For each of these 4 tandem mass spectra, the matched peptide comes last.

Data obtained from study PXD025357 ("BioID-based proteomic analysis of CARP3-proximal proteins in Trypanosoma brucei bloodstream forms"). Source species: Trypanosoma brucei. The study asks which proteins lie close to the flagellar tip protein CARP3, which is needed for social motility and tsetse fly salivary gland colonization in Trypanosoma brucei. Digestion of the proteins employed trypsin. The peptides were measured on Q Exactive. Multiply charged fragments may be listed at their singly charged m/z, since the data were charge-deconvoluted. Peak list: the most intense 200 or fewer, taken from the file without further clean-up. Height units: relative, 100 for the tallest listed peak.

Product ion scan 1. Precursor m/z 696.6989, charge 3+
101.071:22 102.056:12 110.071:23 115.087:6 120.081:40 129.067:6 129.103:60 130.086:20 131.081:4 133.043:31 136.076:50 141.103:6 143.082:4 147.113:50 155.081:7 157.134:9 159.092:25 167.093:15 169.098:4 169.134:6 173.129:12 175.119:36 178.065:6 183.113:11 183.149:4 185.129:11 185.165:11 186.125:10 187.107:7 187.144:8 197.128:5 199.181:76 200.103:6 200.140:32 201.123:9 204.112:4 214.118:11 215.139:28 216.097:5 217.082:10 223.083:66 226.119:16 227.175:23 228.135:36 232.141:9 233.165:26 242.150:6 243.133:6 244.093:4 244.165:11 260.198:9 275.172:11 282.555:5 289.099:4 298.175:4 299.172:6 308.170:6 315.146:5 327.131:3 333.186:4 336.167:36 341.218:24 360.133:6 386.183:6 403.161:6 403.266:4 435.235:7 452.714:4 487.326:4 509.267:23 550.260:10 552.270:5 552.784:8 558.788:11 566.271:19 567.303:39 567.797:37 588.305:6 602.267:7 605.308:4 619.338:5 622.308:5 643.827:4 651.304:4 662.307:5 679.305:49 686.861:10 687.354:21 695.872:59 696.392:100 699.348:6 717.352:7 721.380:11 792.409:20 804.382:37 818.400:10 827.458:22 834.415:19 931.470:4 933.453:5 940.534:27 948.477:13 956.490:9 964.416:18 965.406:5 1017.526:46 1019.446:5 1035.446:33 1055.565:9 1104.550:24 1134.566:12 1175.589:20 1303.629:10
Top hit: KLVVSQGDIIAC(cam)SEENIGR, 0.90
Assigned peaks:
mz,ion
804.382,y7
175.119,y1
1035.446,y9
133.043,imm(C(cam))
940.534,b9
827.458,b8
101.071,imm(Q)
964.416,y8
948.477,b18-H2O²⁺
102.056,imm(E)
232.141,y2
717.352,y6
588.305,y5
699.348,y6-H2O
622.308,y11-H2O²⁺

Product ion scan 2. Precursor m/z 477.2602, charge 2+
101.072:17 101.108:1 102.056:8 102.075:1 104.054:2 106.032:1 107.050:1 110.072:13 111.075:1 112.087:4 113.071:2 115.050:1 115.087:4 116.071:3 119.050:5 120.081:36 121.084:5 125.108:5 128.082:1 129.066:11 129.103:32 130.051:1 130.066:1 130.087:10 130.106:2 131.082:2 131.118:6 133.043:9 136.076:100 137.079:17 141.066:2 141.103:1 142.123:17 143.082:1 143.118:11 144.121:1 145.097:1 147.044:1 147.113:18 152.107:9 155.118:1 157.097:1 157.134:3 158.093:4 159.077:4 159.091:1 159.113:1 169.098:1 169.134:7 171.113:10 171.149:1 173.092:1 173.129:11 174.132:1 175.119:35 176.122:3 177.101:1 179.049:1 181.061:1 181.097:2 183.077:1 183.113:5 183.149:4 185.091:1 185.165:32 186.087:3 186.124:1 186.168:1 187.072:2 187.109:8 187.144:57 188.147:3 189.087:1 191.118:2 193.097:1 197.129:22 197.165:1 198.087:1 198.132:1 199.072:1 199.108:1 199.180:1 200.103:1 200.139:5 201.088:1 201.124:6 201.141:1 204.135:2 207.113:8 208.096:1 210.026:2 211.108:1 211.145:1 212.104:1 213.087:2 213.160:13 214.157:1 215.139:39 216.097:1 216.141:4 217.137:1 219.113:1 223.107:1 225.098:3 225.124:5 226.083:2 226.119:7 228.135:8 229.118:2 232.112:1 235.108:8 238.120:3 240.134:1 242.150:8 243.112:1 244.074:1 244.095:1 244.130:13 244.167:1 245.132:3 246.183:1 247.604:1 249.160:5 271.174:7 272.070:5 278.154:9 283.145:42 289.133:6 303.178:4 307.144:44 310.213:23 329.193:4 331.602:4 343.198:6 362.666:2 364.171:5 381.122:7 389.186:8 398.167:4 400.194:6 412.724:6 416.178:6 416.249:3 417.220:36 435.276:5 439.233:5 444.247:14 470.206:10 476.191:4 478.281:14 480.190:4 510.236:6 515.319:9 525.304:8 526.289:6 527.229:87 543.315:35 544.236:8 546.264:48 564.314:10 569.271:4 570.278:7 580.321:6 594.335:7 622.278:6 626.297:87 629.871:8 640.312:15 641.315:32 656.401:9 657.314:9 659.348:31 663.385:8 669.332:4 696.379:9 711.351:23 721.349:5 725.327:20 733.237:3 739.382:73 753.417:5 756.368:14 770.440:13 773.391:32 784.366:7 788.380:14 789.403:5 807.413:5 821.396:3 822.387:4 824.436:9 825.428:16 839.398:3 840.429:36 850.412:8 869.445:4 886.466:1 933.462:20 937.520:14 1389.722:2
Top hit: LTIVGYC(cam)K, 0.99
Assigned peaks:
mz,ion
136.076,imm(Y)
527.229,y4
626.297,y5
739.382,y6
187.144,a2
307.144,y2
215.139,b2
840.429,y7
129.103,y1-H2O
310.213,b3-H2O
197.129,b2-H2O
147.113,y1
137.079,imm(Y) iso1
470.206,y3
130.087,y1-NH3
133.043,imm(C(cam))
381.122,int GYC(cam)
289.133,y2-H2O
789.403,b7-H2O
807.413,b7
480.190,int VGYC(cam)
216.141,b2 iso1
188.147,a2 iso1
198.132,b2-H2O iso1
101.108,imm(K)

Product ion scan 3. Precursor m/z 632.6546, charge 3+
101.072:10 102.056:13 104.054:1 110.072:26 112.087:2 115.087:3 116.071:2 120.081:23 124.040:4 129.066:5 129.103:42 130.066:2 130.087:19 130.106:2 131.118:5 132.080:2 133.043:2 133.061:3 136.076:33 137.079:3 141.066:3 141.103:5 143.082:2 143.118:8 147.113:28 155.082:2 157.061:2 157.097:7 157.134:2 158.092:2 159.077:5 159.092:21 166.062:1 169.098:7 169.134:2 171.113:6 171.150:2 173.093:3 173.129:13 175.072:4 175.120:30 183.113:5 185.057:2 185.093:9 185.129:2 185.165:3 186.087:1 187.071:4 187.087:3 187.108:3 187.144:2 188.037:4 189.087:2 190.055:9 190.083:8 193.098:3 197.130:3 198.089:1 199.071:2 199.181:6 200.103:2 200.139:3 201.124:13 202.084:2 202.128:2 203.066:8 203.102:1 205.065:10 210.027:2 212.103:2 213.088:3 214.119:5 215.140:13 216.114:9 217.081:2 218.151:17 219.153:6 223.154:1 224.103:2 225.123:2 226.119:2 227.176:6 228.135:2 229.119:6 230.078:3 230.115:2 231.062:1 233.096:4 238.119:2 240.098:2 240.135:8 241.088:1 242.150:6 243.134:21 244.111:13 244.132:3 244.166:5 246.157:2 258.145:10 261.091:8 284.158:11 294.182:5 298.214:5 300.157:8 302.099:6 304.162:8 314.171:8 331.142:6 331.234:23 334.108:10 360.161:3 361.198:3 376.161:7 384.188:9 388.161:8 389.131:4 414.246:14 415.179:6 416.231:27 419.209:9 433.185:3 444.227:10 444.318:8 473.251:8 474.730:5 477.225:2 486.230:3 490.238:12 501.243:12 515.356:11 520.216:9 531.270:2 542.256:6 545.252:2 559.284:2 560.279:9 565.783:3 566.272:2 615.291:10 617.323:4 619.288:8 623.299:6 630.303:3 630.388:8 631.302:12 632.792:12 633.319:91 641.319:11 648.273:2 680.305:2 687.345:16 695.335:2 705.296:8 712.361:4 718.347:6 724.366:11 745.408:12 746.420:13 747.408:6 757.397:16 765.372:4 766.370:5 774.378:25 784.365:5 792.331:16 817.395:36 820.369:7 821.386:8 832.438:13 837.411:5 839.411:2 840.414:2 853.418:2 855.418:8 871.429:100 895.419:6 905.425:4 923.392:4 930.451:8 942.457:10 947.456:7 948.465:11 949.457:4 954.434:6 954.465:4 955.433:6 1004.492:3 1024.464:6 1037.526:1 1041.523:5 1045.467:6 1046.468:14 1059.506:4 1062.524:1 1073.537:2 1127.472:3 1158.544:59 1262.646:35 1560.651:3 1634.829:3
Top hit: LEAPGTQSAVAPSGSEAPAR, 0.90
Assigned peaks:
mz,ion
871.429,y9
175.120,y1
774.378,y8
243.134,b2
687.345,y7
414.246,y4
215.140,a2
102.056,imm(E)
942.457,y10
101.072,imm(Q)
258.145,int SAV
384.188,int PGTQ
855.418,b9
240.135,int APA
314.171,b3
242.150,int AVA
542.256,int PGTQSA
766.370,b8-H2O
837.411,b9-H2O
1041.523,y11
112.087,imm(R-NH3)
226.119,int APG
158.092,y1-NH3
853.418,y9-H2O
225.123,b2-H2O
246.157,y2

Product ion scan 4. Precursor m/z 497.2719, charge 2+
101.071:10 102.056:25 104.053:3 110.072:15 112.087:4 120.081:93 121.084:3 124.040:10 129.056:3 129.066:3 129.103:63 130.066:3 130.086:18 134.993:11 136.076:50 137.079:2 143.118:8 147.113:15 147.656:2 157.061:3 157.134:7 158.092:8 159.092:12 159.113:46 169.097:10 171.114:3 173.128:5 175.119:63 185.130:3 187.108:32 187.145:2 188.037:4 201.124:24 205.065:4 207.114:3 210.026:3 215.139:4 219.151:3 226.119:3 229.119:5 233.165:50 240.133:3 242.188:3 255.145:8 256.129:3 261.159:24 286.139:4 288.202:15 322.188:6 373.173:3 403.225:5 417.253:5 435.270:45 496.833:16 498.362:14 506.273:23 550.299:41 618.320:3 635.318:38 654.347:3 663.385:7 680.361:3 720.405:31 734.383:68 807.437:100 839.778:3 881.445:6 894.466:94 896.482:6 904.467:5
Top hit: VSSGLDLFR, 0.99
Assigned peaks:
mz,ion
807.437,y7
894.466,y8
120.081,imm(F)
175.119,y1
233.165,int LF-CO
159.113,a2
435.270,y3
550.299,y4
187.108,b2
720.405,y6
261.159,int LF
201.124,int LD-CO
169.097,b2-H2O
158.092,y1-NH3
143.118,int GL-CO
663.385,y5
322.188,y2
229.119,int LD
112.087,imm(R-NH3)
286.139,int GLD
121.084,imm(F) iso1
654.347,b7-H2O
256.129,b3-H2O
171.114,int GL
373.173,int SGLD